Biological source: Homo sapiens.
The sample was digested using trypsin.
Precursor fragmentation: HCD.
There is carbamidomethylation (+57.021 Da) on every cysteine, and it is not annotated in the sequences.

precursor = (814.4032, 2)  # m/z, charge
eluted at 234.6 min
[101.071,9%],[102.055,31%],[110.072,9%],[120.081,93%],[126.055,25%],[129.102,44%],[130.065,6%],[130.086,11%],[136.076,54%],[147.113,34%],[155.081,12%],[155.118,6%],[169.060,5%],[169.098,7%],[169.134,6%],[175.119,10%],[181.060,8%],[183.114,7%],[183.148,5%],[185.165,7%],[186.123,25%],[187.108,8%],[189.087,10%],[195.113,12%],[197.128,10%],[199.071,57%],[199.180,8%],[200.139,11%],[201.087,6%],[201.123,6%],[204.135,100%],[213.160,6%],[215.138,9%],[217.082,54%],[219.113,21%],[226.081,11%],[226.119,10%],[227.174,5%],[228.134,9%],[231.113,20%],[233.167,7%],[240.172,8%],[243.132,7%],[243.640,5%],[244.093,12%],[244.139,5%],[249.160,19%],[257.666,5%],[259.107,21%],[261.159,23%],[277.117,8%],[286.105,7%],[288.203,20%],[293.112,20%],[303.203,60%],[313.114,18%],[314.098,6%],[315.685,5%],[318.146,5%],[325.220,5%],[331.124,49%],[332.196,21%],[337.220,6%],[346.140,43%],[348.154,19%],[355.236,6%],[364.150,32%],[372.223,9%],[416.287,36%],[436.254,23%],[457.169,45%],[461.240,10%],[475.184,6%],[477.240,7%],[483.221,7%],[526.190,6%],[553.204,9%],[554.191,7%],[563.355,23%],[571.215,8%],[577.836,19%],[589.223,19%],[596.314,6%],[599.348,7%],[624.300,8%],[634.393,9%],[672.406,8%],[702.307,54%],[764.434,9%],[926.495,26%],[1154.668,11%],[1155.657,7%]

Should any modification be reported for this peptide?
Yes; cyclisation to pyroglutamate on the N-terminus.

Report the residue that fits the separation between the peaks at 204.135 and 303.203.
Gap: 99.068 | Match: valine (V) | Residue mass: 99.068

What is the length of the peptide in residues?
The peptide has 14 residues.

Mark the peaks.
147.113 y1 +K | 204.135 y2 +G | 303.203 y3 +V | 416.287 y4 +L | 563.355 y5 +F | 634.393 y6 +A | 926.495 y8 +YE | 259.107 b2 +[-17.0265]-QF | 346.140 b3 +S | 475.184 b4 +E | 589.223 b5 +N | 702.307 b6 +I | 129.102 y1-H2O | 130.086 y1-NH3 | 186.123 y2-H2O | 187.108 y2-NH3 | 457.169 b4-H2O | 571.215 b5-H2O | 231.113 a2 | 318.146 a3 | 185.165 LV-CO internal | 189.087 SE-CO internal | 199.071 SE-H2O internal | 200.139 NI-CO internal | 201.087 EA internal | 213.160 LV internal | 217.082 SE internal | 219.113 AF internal | 226.081 EN-H2O internal | 228.134 NI internal | 233.167 FL-CO internal | 244.093 EN internal | 261.159 FL internal | 293.112 YE internal | 313.114 SEN-H2O internal | 331.124 SEN internal | 332.196 AFL internal | 348.154 EAF internal | 364.150 FSE internal | 461.240 EAFL internal | 101.071 imm(Q) | 102.055 imm(E) | 120.081 imm(F) | 136.076 imm(Y)

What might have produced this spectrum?
[-17.0265]-QFSENIYEAFLVGK (99%)

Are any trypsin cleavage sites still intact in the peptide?
Zero.

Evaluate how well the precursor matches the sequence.
Against the calculated m/z of 814.4038, the error is -0.7 ppm.